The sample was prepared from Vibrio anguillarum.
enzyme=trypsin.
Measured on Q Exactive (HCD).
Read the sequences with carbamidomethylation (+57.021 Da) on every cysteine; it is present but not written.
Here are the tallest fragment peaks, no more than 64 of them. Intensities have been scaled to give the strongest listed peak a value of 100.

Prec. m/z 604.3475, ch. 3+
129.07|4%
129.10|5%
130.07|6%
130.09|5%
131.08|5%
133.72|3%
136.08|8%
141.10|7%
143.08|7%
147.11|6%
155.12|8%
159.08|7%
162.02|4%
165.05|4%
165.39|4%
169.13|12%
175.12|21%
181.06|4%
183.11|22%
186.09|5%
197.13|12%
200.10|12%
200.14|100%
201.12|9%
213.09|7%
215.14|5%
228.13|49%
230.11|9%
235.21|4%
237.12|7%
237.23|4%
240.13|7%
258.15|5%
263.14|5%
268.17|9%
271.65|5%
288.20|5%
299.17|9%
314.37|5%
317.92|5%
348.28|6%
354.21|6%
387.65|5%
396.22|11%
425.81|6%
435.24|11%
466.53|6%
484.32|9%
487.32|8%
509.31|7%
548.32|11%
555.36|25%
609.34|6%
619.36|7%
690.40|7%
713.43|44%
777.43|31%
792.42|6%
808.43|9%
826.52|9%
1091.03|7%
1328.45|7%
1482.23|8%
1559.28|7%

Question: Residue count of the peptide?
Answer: It contains 17 residues.

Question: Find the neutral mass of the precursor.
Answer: Take the m/z, subtract 1.00728, multiply what remains by 3, and you get 1810.021 Da.

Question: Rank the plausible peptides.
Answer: NIANPVAQILSAALM[Oxidation]LR, probability 0.99

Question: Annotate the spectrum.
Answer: 200.14 a2, 228.13 b2, 713.43 y7-CH4SO, 777.43 y7, 555.36 y5-CH4SO, 175.12 y1, 548.32 y4, 396.22 IANP internal, 435.24 y3, 808.43 b8, 230.11 SAA internal, 484.32 y4-CH4SO, 268.17 PVA internal, 299.17 b3, 826.52 y8-CH4SO, 619.36 y5, 690.40 y6, 509.31 PVAQI internal, 609.34 b6, 288.20 y2

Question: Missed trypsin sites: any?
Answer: No.

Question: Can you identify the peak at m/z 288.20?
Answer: m/z 288.20 is y2: the last 2 residues (LR), charge 1+.

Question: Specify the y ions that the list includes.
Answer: y1, y2, y3, y4, y5, y6 and y7.

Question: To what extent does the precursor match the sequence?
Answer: The mass error is +4.0 ppm, as the calculated m/z is 604.3451.